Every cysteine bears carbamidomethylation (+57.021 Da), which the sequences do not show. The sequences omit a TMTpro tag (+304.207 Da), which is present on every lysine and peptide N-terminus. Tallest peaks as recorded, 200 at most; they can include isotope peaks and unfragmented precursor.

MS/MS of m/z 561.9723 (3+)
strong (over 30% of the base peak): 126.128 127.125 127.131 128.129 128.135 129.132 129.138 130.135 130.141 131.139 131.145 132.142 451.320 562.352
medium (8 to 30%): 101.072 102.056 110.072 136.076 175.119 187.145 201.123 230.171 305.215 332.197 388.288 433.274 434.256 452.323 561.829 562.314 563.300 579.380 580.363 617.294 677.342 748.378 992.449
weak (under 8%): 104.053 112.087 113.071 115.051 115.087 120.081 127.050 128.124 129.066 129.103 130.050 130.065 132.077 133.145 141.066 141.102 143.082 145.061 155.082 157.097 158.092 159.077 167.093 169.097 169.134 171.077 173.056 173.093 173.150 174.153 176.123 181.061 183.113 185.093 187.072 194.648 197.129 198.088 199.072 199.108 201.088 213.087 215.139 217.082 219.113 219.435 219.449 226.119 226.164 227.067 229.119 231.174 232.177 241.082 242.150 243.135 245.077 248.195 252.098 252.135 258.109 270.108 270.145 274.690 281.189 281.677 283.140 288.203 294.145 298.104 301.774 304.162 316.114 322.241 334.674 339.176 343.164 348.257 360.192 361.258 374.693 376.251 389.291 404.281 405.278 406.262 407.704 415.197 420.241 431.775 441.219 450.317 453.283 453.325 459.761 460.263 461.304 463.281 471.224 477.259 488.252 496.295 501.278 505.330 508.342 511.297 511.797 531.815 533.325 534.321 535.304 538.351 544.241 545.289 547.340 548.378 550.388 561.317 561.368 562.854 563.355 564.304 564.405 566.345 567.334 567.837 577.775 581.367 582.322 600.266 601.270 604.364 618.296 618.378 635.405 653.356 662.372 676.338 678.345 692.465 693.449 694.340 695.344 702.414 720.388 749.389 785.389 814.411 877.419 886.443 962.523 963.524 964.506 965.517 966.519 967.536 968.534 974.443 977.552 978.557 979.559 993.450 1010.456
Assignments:
* 451.320 = y(1) +K
* 226.164 = y(1)^2
* 579.380 = y(2) +Q
* 692.465 = y(3) +L
* 433.274 = b(1) +Q
* 677.342 = b(3) +ED
* 748.378 = b(4) +A
* 877.419 = b(5) +E
* 992.449 = b(6) +D
* 561.368 = y(2)-H2O
* 281.677 = y(2)-NH3^2
* 459.761 = y(5)-H2O^2
* 545.289 = b(2)-NH3
* 974.443 = b(6)-H2O
* 405.278 = a(1)
* 534.321 = a(2)
* 720.388 = a(4)
* 298.104 = internal EDA-H2O
* 316.114 = internal EDA
* 101.072 = Q immonium
* 102.056 = E immonium
* 305.215 = whole tag
* 126.128 = reporter
* 127.125 = reporter
* 127.131 = reporter
* 128.124 = reporter
* 128.129 = reporter
* 128.135 = reporter
* 129.132 = reporter
* 129.138 = reporter
* 130.135 = reporter
* 130.141 = reporter
* 131.139 = reporter
* 131.145 = reporter
* 132.142 = reporter
* 133.145 = reporter
* 452.323 = y(1) M+1
* 453.325 = y(1) M+2
* 460.263 = y(5)-H2O^2 M+1
* 678.345 = b(3) M+1
* 993.450 = b(6) M+1
Likeliest peptide: QEDAEDLQK
Posterior probability: 99%
Modifications: only the fixed ones
Calculated mass: 1682.8972 Da
Error: -1.3 ppm
Intensity explained: 64%
Bond coverage: 7 of 8
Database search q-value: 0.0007
Measured neutral mass: 1682.895 Da

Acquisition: The sample was sourced from Arabidopsis thaliana. Experimental condition: material: seedlings; medium: MS solid medium. Digestion: trypsin. Acquisition: HCD on Q Exactive HF.